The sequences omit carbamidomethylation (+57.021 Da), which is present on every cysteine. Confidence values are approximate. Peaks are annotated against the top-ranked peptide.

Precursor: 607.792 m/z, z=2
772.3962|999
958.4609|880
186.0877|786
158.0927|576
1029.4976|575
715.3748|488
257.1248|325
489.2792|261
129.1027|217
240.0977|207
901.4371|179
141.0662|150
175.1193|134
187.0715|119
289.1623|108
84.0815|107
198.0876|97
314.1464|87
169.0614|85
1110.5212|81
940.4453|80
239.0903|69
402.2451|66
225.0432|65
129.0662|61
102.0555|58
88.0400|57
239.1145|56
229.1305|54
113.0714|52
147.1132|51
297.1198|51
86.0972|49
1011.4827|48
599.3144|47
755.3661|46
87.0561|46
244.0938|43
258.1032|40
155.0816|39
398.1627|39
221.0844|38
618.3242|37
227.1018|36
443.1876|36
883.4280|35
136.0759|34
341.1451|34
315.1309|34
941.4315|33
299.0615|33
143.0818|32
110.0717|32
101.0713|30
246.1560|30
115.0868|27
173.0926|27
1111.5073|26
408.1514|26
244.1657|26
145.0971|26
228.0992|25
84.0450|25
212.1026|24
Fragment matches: y1 +R (175.1193), y2 +N (289.1623), y3 +I (402.2451), y4 +S (489.2792), y5 +E (618.3242), y6 +P (715.3748), y7 +G (772.3962), y8 +E (901.4371), y9 +G (958.4609), y10 +A (1029.4976), b2 +NA (186.0877), b3 +A (257.1248), b4 +G (314.1464), b5 +E (443.1876), y7-NH3 (755.3661), y8-H2O (883.4280), y9-H2O (940.4453), y9-NH3 (941.4315), y10-H2O (1011.4827), b2-NH3 (169.0614), b3-H2O (239.1145), b3-NH3 (240.0977), b4-NH3 (297.1198), a1 (87.0561), a2 (158.0927), a3 (229.1305), int(AG-CO) (101.0713), int(AA-CO) (115.0868), int(AG) (129.0662), int(AA) (143.0818), int(GP) (155.0816), int(GE) (187.0715), int(PE) (227.1018), int(GEG) (244.0938), int(AGEG) (315.1309), int(GEGP) (341.1451), imm E-H2O (84.0450), imm L/I (86.0972), imm E (102.0555)
Call: NAAGEGPESINR
Certainty: 99%
Other contenders: none
Formula: C48H79N17O20 | Theoretical neutral mass: 1213.5687 Da | Explained intensity: 83% | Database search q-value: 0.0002 | Measured neutral mass: 1213.569 Da

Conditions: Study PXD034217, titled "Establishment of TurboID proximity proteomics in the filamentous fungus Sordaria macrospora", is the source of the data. Origin (species): Sordaria macrospora. The sample: material: mycelium; medium: Sordaria Westergaard's medium with 50 nM biotin and 40 mg/L arginine; time: 4 days growth; treatment: biotin boost 10 µM, 30 min; extract: biotin affinity purification (Strep-Tactin). The protease here was trypsin. For these measurements the instrument was Q Exactive HF. The peak lists were processed by MaxQuant, which moves fragments of known charge to their 1+ m/z.